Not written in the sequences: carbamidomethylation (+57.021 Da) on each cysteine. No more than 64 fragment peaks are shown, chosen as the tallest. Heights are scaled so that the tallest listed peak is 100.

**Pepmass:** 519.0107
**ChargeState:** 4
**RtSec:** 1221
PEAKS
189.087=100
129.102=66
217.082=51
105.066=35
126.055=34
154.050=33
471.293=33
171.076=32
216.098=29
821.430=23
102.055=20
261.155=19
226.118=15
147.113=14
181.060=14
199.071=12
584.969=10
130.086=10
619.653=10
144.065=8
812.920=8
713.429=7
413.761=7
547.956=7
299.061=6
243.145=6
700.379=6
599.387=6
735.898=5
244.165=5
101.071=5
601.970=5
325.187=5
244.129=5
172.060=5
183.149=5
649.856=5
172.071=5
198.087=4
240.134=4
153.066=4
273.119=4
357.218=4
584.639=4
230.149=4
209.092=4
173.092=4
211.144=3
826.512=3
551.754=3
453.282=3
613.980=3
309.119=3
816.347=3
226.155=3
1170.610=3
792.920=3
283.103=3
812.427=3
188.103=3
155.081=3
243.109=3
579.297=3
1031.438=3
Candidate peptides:
1. SESQGNATKNDDLNKPINK	0.99
Theoretical neutral mass: 2072.0134 Da
Bond coverage: 13 of 18
Taxon: Homo sapiens
Neutral mass: 2072.014 Da
Order not fixed by the main ion series: S1-E2, S3-Q4, N10-D12, P16-I17
Assignments: a2 at 189.087, y1-H2O at 129.102, b2 at 217.082, y4 at 471.293, SQ internal at 216.098, y15²⁺ at 821.430, imm(E) at 102.055, y2 at 261.155, y1 at 147.113, b2-H2O at 199.071, y1-NH3 at 130.086, y17³⁺ at 619.653, y15-NH3²⁺ at 812.920, y6 at 713.429, y7²⁺ at 413.761, y15³⁺ at 547.956, y2-H2O at 243.145, y12²⁺ at 700.379, y5 at 599.387, y13²⁺ at 735.898, imm(Q) at 101.071, PIN internal at 325.187, y2-NH3 at 244.129, PI-CO internal at 183.149, y11²⁺ at 649.856, GN internal at 172.071, SQ-H2O internal at 198.087, SQG internal at 273.119, y6²⁺ at 357.218, TK internal at 230.149, AT internal at 173.092, PI internal at 211.144, y7 at 826.512, y4-H2O at 453.282, KP internal at 226.155, y10 at 1170.610, y14²⁺ at 792.920, y15-H2O²⁺ at 812.427, SQ-CO internal at 188.103, AT-H2O internal at 155.081, GNA internal at 243.109

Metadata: The sample analysed here came from Homo sapiens. Experimental condition: method: strong cation exchange fractionation; extract: strong cation exchange peptide fraction; fraction: SCX fraction 4. Digestion was done with trypsin. For these spectra the fragmentation method was HCD.